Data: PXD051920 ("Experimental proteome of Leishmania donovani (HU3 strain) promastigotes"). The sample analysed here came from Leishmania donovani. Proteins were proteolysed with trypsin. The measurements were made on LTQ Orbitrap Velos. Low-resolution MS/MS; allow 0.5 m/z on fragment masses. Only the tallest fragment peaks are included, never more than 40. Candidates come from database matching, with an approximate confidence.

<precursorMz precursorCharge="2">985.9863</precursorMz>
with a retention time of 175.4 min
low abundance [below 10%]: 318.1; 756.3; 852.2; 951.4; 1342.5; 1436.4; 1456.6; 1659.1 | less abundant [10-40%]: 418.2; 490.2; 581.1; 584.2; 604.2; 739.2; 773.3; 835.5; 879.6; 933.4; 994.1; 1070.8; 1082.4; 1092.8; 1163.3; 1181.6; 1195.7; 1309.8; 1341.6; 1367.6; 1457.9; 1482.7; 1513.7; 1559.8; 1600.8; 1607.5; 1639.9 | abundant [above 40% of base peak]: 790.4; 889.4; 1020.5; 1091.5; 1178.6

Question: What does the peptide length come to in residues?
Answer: Its length is 19 residues.

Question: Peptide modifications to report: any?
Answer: Modifications to report: none.

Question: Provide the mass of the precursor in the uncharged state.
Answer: It comes to 1969.958 Da, via (m/z − 1.00728) × 2.

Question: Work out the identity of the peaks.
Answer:
* 418.2 = y4
* 604.2 = y6
* 773.3 = y7-NH3
* 790.4 = y7
* 889.4 = y8
* 933.4 = b10-H2O
* 951.4 = b10
* 1020.5 = y9
* 1082.4 = b11
* 1091.5 = y10
* 1178.6 = y11
* 1181.6 = b12
* 1341.6 = y12
* 1342.5 = y12 13C
* 1367.6 = b13
* 1456.6 = y13
* 1482.7 = b14
* 1513.7 = y14
* 1600.8 = y15

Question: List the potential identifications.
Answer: LVTGSGDYSAMVWDALTGK
Conf.: 99%

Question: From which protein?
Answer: Serine-threonine kinase receptor-associated protein (CGC20_32750, A0A3Q8IHK6), residues 95 to 113.

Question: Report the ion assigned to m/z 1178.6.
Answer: Ion y11 is the peak at m/z 1178.6: the last 11 residues (SAMVWDALTGK), charge 1+.

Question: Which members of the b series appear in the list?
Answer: b10, b11, b12, b13 and b14.

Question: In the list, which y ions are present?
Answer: y4, y6, y7, y8, y9, y10, y11, y12, y13, y14 and y15.